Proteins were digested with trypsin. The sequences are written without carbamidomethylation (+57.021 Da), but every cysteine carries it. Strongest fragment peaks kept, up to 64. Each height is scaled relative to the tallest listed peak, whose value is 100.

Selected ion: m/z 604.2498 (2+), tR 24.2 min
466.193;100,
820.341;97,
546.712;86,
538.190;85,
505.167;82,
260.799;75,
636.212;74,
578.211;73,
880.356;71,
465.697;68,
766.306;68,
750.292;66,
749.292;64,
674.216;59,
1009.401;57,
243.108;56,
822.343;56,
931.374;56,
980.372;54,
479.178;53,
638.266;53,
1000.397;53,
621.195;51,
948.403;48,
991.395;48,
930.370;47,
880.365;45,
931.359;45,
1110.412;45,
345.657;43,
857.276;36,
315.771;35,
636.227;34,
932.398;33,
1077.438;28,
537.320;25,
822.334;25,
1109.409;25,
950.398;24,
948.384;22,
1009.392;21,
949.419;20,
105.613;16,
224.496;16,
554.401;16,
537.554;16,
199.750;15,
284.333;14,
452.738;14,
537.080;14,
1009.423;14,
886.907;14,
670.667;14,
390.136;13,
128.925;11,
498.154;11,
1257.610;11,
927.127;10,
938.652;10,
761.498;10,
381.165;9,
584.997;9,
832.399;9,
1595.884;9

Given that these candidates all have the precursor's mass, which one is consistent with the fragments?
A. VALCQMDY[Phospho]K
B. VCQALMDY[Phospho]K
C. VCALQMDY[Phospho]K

(B)

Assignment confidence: 99%
Fragment assignments:
390.136  y2
505.167  y3
636.212  y4
749.292  y5
820.341  y6
948.384  y7
930.370  y7-H2O
931.359  y7-NH3
465.697  y7-H2O^2
466.193  y7-NH3^2